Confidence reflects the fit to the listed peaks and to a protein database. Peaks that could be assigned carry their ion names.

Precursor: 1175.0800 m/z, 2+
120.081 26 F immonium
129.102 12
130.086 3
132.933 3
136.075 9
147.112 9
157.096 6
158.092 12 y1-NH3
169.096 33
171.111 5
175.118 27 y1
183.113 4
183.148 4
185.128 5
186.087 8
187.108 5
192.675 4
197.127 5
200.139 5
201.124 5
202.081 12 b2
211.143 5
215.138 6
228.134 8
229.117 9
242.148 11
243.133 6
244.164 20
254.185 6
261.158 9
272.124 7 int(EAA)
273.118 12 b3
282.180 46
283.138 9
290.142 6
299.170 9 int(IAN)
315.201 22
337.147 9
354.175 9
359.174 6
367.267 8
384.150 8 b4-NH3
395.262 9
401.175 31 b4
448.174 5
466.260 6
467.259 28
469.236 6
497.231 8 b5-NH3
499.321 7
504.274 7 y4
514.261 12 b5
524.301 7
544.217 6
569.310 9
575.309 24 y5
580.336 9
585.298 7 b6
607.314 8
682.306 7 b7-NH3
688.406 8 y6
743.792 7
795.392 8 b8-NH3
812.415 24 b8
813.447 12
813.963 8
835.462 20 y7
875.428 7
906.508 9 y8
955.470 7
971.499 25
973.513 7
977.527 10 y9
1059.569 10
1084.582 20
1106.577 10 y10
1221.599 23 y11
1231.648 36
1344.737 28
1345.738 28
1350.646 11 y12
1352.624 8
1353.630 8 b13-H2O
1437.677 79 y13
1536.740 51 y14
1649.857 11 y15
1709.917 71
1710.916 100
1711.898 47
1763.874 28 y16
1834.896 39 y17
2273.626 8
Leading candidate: NSAQIANLVSEDEAAFLASLER at M+1
How sure: highly likely
Alternatives: none in contention
Modifications: none
Explained intensity: 39%
Bond coverage: 18 of 21
Observed mass: 2348.145 Da (M+1 peak)
Residues whose order the peaks leave open: N1-S2, S19-E21

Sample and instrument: Species of origin: Homo sapiens. Proteins were digested with trypsin. Fragmentation: HCD.